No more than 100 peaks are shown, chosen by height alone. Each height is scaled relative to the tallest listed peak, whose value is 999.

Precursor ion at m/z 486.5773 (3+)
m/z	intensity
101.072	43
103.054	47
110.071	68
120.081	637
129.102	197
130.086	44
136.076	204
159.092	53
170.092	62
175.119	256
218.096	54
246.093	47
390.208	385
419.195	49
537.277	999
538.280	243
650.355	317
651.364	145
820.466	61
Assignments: 101.072 (immonium Q), 120.081 (immonium F), 175.119 (y1+), 218.096 (a2+), 246.093 (b2+), 390.208 (y3+), 537.277 (y4+), 538.280 (y4+ isotope), 650.355 (y5+), 651.364 (y5+ isotope), 820.466 (y7+)
Assignment: NMGSTFGLIFSQR 99%
Mass error: -2.2 ppm | Bonds covered: 6 of 12 | Source protein: Adenylosuccinate lyase (purB, P72478) | Protein positions: 344-356 | Organism: Streptococcus mutans | Order taken from the database: N1-M2, G3-F6, G7-L8, S11-Q12

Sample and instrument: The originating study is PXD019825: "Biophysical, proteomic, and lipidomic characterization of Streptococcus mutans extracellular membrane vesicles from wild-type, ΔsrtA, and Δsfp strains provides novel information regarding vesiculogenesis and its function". Material from Streptococcus mutans serotype C was analysed. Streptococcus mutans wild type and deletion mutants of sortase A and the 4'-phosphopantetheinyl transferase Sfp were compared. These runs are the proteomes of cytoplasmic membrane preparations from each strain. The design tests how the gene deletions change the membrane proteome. Recorded for this sample: material: cytoplasmic membrane; medium: Terleckyj defined medium; genotype: srtA deletion. The sample was digested using trypsin. Which instrument? Q Exactive HF.